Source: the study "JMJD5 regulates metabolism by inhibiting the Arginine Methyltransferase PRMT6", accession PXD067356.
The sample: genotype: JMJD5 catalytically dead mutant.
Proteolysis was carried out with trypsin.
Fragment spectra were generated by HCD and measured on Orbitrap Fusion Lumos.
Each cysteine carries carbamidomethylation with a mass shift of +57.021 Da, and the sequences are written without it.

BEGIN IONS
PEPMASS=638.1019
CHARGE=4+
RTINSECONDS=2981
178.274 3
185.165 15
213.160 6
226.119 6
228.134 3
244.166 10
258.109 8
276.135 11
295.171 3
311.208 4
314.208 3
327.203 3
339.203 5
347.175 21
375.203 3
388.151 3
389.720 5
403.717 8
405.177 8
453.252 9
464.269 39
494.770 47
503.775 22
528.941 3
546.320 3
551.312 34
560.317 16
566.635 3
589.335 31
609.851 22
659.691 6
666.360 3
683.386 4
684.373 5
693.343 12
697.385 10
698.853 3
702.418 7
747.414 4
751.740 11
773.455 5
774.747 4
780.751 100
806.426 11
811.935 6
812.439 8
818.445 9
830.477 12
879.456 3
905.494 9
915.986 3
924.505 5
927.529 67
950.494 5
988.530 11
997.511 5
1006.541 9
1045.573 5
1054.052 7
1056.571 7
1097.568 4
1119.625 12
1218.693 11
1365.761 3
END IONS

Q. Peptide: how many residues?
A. 23 residues long.

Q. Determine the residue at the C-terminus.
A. Lysine, K.

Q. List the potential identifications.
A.
- RHIGNDIVTIVFQEPGALPFTPK - 99%

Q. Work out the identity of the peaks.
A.
185.17,IV-CO internal
213.16,IV internal
226.12,PGA internal
244.17,y2
258.11,QE internal
276.14,FQ internal
295.17,y5++
314.21,IVT internal
327.20,y3-H2O
339.20,PGAL internal
347.18,b6++
375.20,VFQ internal
403.72,b7++
405.18,FQE internal
453.25,b8++
464.27,b4
494.77,b9-H2O++
503.78,b9++
551.31,b10-H2O++
560.32,b10++
589.34,y5
609.85,b11++
666.36,y12++
683.39,b12++
693.34,b6
702.42,y6
747.41,b13++
773.46,y7
806.43,b7
811.94,b14++
812.44,b14++ isotope
830.48,y8
905.49,b8
915.99,b17-NH3++
927.53,y9
988.53,b9-H2O
1006.54,b9
1056.57,y10
1119.63,b10
1218.69,b11
1365.76,b12

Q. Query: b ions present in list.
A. b4, b6, b7, b8, b9, b10, b11, b12, b13 and b14.

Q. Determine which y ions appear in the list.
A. y2, y5, y6, y7, y8, y9, y10 and y12.

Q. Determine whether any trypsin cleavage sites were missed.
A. Missed cleavage count: 1; located after R1.